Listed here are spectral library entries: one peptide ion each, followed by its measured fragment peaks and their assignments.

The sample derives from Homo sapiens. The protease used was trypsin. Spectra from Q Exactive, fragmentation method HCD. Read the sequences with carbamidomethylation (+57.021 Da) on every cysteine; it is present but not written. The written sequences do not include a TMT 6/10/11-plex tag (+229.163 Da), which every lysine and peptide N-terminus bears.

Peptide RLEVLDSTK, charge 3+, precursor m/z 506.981
- 478.794 (100)
- 564.356 (71) [y3]
- 314.703 (58) [b3^2]
- 478.293 (58) [b6^2]
- 682.911 (49)
- 611.372 (48) [b3-NH3]
- 376.276 (48) [y1]
- 679.383 (46) [y4]
- 230.170 (41) [whole tag]
- 681.406 (32)
- 360.217 (31)
- 477.324 (29) [y2]
- 359.214 (24)
- 300.706 (23)
- 710.441 (23) [b4-NH3]
- 350.240 (20)
- 501.312 (20)
- 407.284 (18)
- 482.329 (17) [b2-NH3]
- 956.582 (15)
- 406.782 (15)
- 628.399 (15) [b3]
- 421.281 (13)
- 420.780 (11) [b5^2]
- 178.187 (11)
- 581.840 (11)
- 364.739 (11)
- 793.471 (11)
- 221.160 (10)
- 955.580 (10) [b6]
- 792.468 (10) [y5]
- 442.802 (10)
- 193.639 (9) [b1^2]
- 727.468 (9) [b4]
- 522.310 (9)
- 645.887 (9)
- 364.238 (8) [b4^2]
- 332.222 (8)
- 492.640 (8)
- 429.794 (8)
- 674.400 (7)
- 939.555 (7)
- 672.894 (6)
- 386.272 (6) [b1]
- 369.245 (6)
- 236.184 (6)
- 363.745 (6)
- 442.301 (6)
- 218.150 (6)
- 229.119 (6) [internal-EV]
- 331.219 (5)
- 892.540 (5)
- 102.055 (5) [immonium E]
- 583.377 (5)
- 409.240 (5)
- 429.293 (5)
- 1209.699 (4)
- 581.340 (4)
- 173.150 (4)
- 891.537 (4) [y6]
- 344.250 (4)
- 699.472 (4) [a4]
- 661.373 (4) [y4-H2O]
- 201.124 (4) [internal-EV-CO]
Certainty: confident, 99%

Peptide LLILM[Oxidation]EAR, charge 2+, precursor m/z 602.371
- 570.372 (100) [parent-CH4SO^2]
- 178.187 (64)
- 230.170 (39) [whole tag]
- 246.156 (23) [y2]
- 569.424 (21) [b3]
- 981.611 (21)
- 175.119 (20) [y1]
- 682.508 (19) [b4]
- 527.354 (18)
- 456.339 (16) [b2]
- 178.193 (14)
- 343.255 (14) [b1]
- 984.621 (13)
- 894.590 (11) [b6-CH4SO]
- 376.276 (11)
- 574.319 (11)
- 797.490 (10) [y7-CH4SO]
- 541.429 (9) [a3]
- 645.357 (9)
- 765.544 (9) [b5-CH4SO]
- 136.076 (9)
- 315.260 (8) [a1]
- 744.425 (8)
- 535.332 (8)
- 158.092 (8) [y1-NH3]
- 197.128 (7)
- 231.097 (6)
- 508.309 (6)
- 401.746 (6)
- 415.194 (6)
- 384.245 (6)
- 120.081 (5)
- 594.859 (5)
- 530.334 (5)
- 401.271 (5)
- 174.055 (5)
- 359.213 (4)
- 233.132 (4)
- 240.098 (4)
- 229.130 (4) [y2-NH3]
- 356.249 (4)
- 213.087 (4)
- 910.568 (3)
- 102.055 (3) [immonium E]
- 684.403 (3) [y6-CH4SO]
- 662.384 (3)
- 805.411 (3)
- 487.270 (3)
- 229.186 (3)
- 788.384 (3)
- 571.321 (3) [y5-CH4SO]
- 248.181 (3)
- 301.208 (3)
- 205.123 (3)
- 258.109 (3)
- 331.218 (3)
- 442.241 (3)
- 584.199 (3)
- 176.160 (3)
- 375.199 (3) [y3]
- 492.284 (3)
- 468.293 (3)
- 549.349 (3)
- 709.337 (3)
Certainty: confident, 99%

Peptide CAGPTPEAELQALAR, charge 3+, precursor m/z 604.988
- 178.186 (100)
- 518.261 (66) [b3]
- 716.362 (47) [b5]
- 227.103 (35) [internal-PE]
- 289.162 (33)
- 230.170 (32) [whole tag]
- 175.119 (32) [y1]
- 871.501 (30) [y8]
- 178.193 (29)
- 390.202 (26) [b1]
- 688.366 (26) [a5]
- 671.421 (25) [y6]
- 1000.545 (24) [y9]
- 136.076 (22)
- 800.464 (21) [y7]
- 120.081 (20)
- 199.108 (20) [internal-PT]
- 558.337 (19) [y5]
- 461.239 (18) [b2]
- 1097.595 (18) [y10]
- 430.277 (16) [y4]
- 920.510 (15)
- 248.181 (13)
- 384.208 (12)
- 416.251 (12)
- 335.682 (12)
- 573.333 (12)
- 298.140 (11) [internal-PEA]
- 672.337 (11)
- 698.352 (11) [b5-H2O]
- 110.071 (10)
- 942.459 (10) [b7]
- 272.136 (9)
- 246.157 (8) [y2]
- 433.243 (8) [a2]
- 358.684 (8)
- 171.113 (8) [internal-PT-CO]
- 400.228 (7)
- 427.182 (7) [internal-PEAE]
- 176.160 (6)
- 313.188 (6) [internal-LQA]
- 201.087 (6) [internal-EA]
- 158.092 (6) [y1-NH3]
- 343.255 (6)
- 297.682 (6)
- 132.102 (6)
- 155.082 (5) [internal-GP]
- 965.514 (5)
- 643.363 (5)
- 376.277 (5)
- 615.312 (5) [b4]
- 359.240 (5) [y3]
- 910.490 (5)
- 1013.499 (5) [b8]
- 229.130 (5) [y2-NH3]
- 185.128 (5) [internal-AL]
- 782.454 (5) [y7-H2O]
- 530.315 (5)
- 517.257 (5)
- 310.139 (5)
- 1188.960 (5)
- 1423.148 (5)
- 473.328 (5)
- 473.657 (5)
Certainty: confident, 99%